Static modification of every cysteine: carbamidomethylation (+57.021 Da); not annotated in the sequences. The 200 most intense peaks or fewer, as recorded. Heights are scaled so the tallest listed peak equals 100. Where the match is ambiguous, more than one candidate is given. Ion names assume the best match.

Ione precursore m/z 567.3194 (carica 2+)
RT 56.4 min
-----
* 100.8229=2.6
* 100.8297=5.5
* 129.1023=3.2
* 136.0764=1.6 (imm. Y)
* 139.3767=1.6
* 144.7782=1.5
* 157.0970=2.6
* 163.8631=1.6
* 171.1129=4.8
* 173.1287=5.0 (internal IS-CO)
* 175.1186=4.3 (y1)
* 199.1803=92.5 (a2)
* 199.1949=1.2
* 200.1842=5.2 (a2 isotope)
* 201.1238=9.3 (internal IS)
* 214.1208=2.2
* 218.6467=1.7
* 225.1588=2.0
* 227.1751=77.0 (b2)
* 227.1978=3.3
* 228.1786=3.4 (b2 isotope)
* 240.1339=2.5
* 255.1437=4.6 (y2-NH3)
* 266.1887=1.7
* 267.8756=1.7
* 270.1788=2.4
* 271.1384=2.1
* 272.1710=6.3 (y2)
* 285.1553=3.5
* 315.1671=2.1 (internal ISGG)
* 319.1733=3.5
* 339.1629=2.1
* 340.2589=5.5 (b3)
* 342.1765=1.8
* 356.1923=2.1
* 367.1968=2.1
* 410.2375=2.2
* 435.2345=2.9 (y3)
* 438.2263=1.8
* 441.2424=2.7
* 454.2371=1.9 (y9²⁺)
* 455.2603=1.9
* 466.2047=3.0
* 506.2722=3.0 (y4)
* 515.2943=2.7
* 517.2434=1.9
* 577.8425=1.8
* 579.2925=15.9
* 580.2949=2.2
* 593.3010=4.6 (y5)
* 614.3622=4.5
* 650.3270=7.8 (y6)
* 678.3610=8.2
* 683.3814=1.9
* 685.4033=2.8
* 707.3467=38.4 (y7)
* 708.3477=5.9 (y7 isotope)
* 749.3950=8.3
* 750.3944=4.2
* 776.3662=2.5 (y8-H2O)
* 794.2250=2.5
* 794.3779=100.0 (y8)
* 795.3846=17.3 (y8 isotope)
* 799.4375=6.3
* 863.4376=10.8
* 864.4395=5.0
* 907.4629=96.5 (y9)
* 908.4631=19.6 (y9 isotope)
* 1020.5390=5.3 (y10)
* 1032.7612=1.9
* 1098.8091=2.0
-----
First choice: LIISGGSAYPR 0.99
Modifications: none | Chemical formula: C51H84N14O15 | Monoisotopic mass: 1132.6241 Da | Backbone bonds with an ion: 10 of 10 | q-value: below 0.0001 | Taxon: Marchantia polymorpha | Observed mass: 1132.624 Da
Probable co-eluting peptide: LGVNAVIM[Oxidation]GSR/2 at m/z 566.81, with b2 171.1129, b3 270.1788, y3 319.1733, b5 455.2603, y4 466.2047, y5 579.2925, y6 678.3610, y7 749.3950, y8 863.4376

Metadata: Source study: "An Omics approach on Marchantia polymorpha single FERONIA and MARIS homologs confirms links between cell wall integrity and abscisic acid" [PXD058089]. Derived from Marchantia polymorpha. Experimental condition: run type: fraction series; material: thallus with rhizoids; pooled conditions: Tak-1, Tak-2, Mpfer-1, Mpmri-1; extract: strong cation exchange fractionation; fraction: SCX fraction 8. Protease: trypsin. Spectra were acquired by HCD fragmentation; the instrument was Q Exactive Plus.